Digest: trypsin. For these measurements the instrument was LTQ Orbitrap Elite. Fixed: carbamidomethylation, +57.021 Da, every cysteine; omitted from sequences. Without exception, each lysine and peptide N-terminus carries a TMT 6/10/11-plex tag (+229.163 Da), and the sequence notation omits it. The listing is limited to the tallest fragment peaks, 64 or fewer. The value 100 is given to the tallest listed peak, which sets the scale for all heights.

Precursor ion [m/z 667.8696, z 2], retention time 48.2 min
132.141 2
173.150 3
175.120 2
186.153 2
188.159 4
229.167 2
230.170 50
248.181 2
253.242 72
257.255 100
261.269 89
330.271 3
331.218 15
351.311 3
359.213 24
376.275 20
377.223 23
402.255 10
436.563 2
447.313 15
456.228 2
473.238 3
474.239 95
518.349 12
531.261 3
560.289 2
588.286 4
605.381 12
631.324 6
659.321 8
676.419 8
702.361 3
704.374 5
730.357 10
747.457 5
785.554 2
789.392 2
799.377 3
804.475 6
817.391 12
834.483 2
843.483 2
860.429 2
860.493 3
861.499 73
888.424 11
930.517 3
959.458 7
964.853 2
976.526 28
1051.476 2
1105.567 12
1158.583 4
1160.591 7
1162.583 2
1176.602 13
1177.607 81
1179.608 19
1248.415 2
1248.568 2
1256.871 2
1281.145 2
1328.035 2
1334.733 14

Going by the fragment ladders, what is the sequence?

From precursor m/z 667.8696 and charge 2+, the neutral mass comes to 1333.725 Da.

From a start of water plus a proton (19.018), the y ions read from the C-terminal end:
y1 376.275: +357.257 = K(+229.16)
y2 447.313: +71.038 = A
y3 518.349: +71.036 = A
y4 605.381: +87.032 = S
y5 676.419: +71.038 = A
y6 747.457: +71.038 = A
y7 804.475: +57.018 = G
y8 861.499: +57.024 = G
y9 976.526: +115.027 = maybe D
Beyond the last y ion, up to the whole peptide (MH+): 358.21 = E with the terminal +229.16

Reading from the N-terminal end, the b series starts at a proton (1.007):
b1 359.213: +358.206 = E with the terminal +229.16
b2 474.239: +115.026 = maybe D
b3 531.261: +57.022 = G
b4 588.286: +57.025 = G
b5 659.321: +71.035 = A
b6 730.357: +71.036 = A
b7 817.391: +87.034 = S
b8 888.424: +71.033 = A
b9 959.458: +71.034 = A
From the last b ion to the whole peptide (MH+ - H2O): 357.26 = K(+229.16)

Partial sequence: E[115.026 Da]GGAASAAK.

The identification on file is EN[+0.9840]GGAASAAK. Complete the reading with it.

The gap of 115.026 is N[+0.9840], calculated 115.027.
The whole peptide comes to 1333.724 Da, against 1333.725 measured.

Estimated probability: 0.99
What each peak is:
230.170,cleaved tag
331.218,a1+
359.213,b1+
376.275,y1+
447.313,y2+
456.228,b2-H2O+
474.239,b2+
518.349,y3+
531.261,b3+
560.289,a4+
588.286,b4+
605.381,y4+
631.324,a5+
659.321,b5+
676.419,y5+
702.361,a6+
730.357,b6+
747.457,y6+
789.392,a7+
799.377,b7-H2O+
804.475,y7+
817.391,b7+
843.483,y8-H2O+
860.429,a8+
861.499,y8+
888.424,b8+
959.458,b9+
976.526,y9+
1334.733,p+